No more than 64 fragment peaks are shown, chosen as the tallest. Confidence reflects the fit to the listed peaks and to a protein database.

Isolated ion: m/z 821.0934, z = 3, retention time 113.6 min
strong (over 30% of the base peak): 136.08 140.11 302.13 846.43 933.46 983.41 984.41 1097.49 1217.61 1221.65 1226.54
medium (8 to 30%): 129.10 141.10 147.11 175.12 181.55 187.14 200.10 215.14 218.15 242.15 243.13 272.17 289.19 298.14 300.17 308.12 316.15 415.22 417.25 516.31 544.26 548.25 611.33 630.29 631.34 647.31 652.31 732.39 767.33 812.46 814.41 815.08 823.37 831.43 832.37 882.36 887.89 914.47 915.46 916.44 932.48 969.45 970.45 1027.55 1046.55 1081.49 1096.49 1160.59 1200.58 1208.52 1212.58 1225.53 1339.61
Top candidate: AAYNQVK(prop)TIAQGNLSNTDVQAAK
Conf.: fairly confident, 90%
Precursor error: -1.0 ppm; Precursor neutral mass: 2460.258 Da
What each peak is:
129.10: y(1)-H2O
136.08: Imm-Y
147.11: y(1)
187.14: internal TI-CO
200.10: internal AQ
215.14: internal TI
218.15: y(2)
289.19: y(3)
298.14: internal TDV-H2O
316.15: internal TDV
417.25: y(4)
516.31: y(5)
548.25: b(5)
630.29: b(6)-NH3
631.34: y(6)
647.31: b(6)
732.39: y(7)
814.41: b(7)-NH3
831.43: b(7)
846.43: y(8)
914.47: b(8)-H2O
915.46: b(8)-NH3
916.44: y(9)-NH3
932.48: b(8)
933.46: y(9)
1027.55: b(9)-H2O
1046.55: y(10)
1160.59: y(11)
1200.58: y(12)-NH3
1217.61: y(12)

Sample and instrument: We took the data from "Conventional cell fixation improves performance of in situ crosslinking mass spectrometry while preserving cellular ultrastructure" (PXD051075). Species listed for the study: Escherichia coli and Homo sapiens. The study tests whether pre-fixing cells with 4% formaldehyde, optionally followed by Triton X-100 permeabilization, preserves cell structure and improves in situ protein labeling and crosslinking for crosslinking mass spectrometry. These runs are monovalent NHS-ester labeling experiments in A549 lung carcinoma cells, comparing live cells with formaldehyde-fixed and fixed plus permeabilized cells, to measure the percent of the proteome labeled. Protease: trypsin. Mass spectrometer: Orbitrap Eclipse. Fragmentation method: HCD.